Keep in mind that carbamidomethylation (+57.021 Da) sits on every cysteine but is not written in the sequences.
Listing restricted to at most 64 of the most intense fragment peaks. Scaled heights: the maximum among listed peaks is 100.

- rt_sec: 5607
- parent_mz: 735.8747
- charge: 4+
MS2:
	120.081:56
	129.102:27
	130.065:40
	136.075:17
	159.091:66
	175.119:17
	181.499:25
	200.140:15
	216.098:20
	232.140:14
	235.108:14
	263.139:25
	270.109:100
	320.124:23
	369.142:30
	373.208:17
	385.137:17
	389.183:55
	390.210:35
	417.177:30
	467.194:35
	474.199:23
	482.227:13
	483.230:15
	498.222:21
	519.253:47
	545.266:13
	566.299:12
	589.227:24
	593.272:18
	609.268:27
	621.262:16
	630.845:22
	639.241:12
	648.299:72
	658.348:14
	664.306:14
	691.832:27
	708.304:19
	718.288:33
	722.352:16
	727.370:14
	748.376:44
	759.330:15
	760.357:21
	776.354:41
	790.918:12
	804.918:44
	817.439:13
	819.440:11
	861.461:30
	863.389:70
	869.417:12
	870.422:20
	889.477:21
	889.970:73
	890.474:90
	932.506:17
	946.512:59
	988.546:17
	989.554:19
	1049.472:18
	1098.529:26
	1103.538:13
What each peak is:
mz,ion
159.091,imm. W
175.119,y(1)
216.098,internal SAG
232.140,y(2)
390.210,y(4)
519.253,y(5)
648.299,y(6)
691.832,b(13)(2+)
748.376,b(14)(2+)
759.330,y(7)-NH3
776.354,y(7)
804.918,b(15)(2+)
861.461,b(16)(2+)
863.389,y(8)
889.970,b(17)(2+)
890.474,b(17)(2+) 13C
946.512,b(18)(2+)
1049.472,y(9)
Rank 1: LKSGEEGETNVTHLLIGIWSQEESAGR
How sure: almost certain, 99%
Competing matches: none
Formula: C126H202N36O45
Precursor error: +2.5 ppm
Matched intensity: 43%
Bond coverage: 13 of 26
Species: Pisum sativum

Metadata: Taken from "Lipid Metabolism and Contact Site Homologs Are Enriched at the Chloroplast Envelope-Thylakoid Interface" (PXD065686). Derived from Lathyrus oleraceus. The peptides come from proteins digested with trypsin. Data acquired on Orbitrap Eclipse.